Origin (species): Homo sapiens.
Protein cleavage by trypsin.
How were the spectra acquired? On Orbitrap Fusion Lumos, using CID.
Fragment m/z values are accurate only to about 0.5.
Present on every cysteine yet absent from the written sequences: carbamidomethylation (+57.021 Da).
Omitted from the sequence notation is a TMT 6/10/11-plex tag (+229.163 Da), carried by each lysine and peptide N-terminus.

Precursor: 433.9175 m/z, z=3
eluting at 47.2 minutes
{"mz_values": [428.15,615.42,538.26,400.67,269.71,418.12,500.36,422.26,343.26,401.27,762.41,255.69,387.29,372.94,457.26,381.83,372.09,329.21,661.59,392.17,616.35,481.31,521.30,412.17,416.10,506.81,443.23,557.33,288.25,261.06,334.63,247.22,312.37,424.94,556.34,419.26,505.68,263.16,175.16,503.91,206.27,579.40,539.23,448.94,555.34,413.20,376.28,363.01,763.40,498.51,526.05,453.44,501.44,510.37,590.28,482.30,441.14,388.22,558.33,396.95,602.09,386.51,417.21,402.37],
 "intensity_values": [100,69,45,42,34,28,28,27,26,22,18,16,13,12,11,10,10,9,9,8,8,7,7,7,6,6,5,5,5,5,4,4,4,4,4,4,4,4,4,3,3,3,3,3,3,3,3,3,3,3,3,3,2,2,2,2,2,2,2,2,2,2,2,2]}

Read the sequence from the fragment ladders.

Neutral mass 1298.731 Da (precursor m/z 433.9175, 3+).

y series, reading in from the C-terminus, initial value water plus a proton (19.018):
y1 175.16: +156.14 = R
y2 288.25: +113.09 = L/I
y3 387.29: +99.04 = V
y4 500.36: +113.07 = L/I
y5 615.42: +115.06 = D
y6 762.41: +146.99 = F
Interval from the last y ion to the full peptide (MH+): 537.33 = a stretch of undetermined residues

b ladder as read from the N-terminus, with a proton (1.007) as the base:
b2 401.27: +400.26 = a gap, perhaps G + N, after taking off the terminal +229.16
b3 538.26: +136.99 = H

The steps fix [400.26]HFDLVLR, where a mass stands for residues that they leave open. L stands for leucine or isoleucine, which have the same mass.

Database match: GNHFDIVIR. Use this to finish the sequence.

The gap of 400.26 is (tmt)-GN, calculated 400.227.
Peptide mass: 1298.730 Da (calculated).

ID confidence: high, 99%
Fragment annotation:
* 428.15 = precursor-H2O+++
* 615.42 = y5+
* 538.26 = b3+
* 400.67 = b5++
* 269.71 = b3++
* 500.36 = y4+
* 343.26 = b4++
* 401.27 = b2+
* 762.41 = y6+
* 387.29 = y3+
* 372.94 = y6-H2O++
* 457.26 = b6++
* 381.83 = y6++
* 616.35 = y5+ M+1
* 521.30 = b3-NH3+
* 506.81 = b7++
* 288.25 = y2+
* 175.16 = y1+
* 539.23 = b3+ M+1
* 763.40 = y6+ M+1
* 501.44 = y4+ M+1
* 510.37 = a3+
* 388.22 = y3+ M+1
* 402.37 = b2+ M+1